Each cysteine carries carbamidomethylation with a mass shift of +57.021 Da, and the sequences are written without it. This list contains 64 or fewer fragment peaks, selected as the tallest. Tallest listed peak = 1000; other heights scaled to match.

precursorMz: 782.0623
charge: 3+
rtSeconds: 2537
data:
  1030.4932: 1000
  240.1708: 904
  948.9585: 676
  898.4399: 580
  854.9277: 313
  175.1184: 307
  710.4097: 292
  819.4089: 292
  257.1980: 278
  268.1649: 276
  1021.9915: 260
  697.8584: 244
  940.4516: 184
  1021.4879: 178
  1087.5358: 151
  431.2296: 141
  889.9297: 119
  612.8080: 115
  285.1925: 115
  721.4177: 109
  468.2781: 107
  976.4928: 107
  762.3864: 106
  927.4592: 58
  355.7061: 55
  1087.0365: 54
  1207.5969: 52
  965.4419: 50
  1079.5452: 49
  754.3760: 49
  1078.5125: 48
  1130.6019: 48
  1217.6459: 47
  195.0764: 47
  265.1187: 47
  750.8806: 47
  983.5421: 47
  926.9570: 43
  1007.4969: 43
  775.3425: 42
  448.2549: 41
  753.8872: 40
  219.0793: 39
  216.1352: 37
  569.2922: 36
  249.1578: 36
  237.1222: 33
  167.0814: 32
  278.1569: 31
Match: K(+43.01)LYTSANEGLSGSPADLEHRR (75%); or (+43.01)-KLYTSANEGLSGSPADLEHRR (15%)
Precursor neutral mass: 2343.165 Da
Assignments for the leading candidate: 175.1184 is y1, 237.1222 is int YT-CO, 257.1980 is a2, 265.1187 is int YT, 268.1649 is b2-NH3, 285.1925 is b2, 355.7061 is y5 2+, 431.2296 is b3-NH3, 448.2549 is b3, 468.2781 is y3, 569.2922 is y10 2+, 612.8080 is y11 2+, 697.8584 is y13 2+, 710.4097 is y5, 762.3864 is y14 2+, 819.4089 is y15 2+, 854.9277 is y16 2+, 889.9297 is y17-NH3 2+, 898.4399 is y17 2+, 940.4516 is y18-NH3 2+, 948.9585 is y18 2+, 976.4928 is y8-NH3, 1007.4969 is b9, 1021.4879 is y19-H2O 2+, 1021.9915 is y19-NH3 2+, 1030.4932 is y19 2+, 1078.5125 is y20-NH3 2+, 1087.0365 is y20 2+, 1207.5969 is b11

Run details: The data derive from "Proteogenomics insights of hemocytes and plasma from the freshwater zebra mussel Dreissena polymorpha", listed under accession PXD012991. Organism: Dreissena polymorpha. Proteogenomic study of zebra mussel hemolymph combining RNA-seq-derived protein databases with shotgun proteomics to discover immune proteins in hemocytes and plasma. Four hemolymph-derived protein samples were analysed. Proteolysis was carried out with trypsin. Instrument for these spectra: Q Exactive.